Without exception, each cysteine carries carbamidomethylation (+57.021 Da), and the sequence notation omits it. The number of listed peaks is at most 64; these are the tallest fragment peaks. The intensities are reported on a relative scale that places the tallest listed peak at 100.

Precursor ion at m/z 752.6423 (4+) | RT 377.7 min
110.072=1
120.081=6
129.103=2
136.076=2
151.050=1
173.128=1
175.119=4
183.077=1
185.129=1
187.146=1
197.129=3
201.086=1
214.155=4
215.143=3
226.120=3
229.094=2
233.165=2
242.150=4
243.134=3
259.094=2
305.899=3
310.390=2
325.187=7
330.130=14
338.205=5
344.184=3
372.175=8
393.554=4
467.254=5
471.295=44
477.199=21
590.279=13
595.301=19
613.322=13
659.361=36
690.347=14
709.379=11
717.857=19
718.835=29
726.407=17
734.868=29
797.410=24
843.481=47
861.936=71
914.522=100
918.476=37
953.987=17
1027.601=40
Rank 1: QLIEEIFNNALETLEEEDRHLPQVK
Estimated confidence: good, 90%
Modifications: none | Precursor error: +3.4 ppm | Bonds covered: 9 of 24 | Protein's organism: Toxoplasma gondii | Observed mass: 3006.540 Da
Explained peaks:
y4 471.30
y11²⁺ 690.35
y13²⁺ 797.41
y14²⁺ 861.94
y15²⁺ 918.48
y16²⁺ 953.99
b2 242.15
b5 613.32
b6 726.41
y1-H2O 129.10
b3-NH3 338.21
b4-NH3 467.25
b5-H2O 595.30
b6-NH3 709.38
a2 214.16
internal AL 185.13
internal PQ 226.12
internal NN 229.09
internal IE 243.13
internal EE 259.09
internal PQV 325.19
internal LET 344.18
internal IEE 372.18
immonium H 110.07
immonium F 120.08

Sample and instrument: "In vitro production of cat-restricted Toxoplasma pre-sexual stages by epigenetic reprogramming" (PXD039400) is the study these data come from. Organisms in this study: Homo sapiens and Toxoplasma gondii RH. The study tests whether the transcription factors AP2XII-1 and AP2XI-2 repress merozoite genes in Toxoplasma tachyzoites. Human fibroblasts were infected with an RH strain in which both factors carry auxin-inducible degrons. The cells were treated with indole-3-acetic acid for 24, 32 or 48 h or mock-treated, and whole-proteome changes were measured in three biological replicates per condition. The digesting enzyme was trypsin. Measurements were performed with Q Exactive HF as the instrument.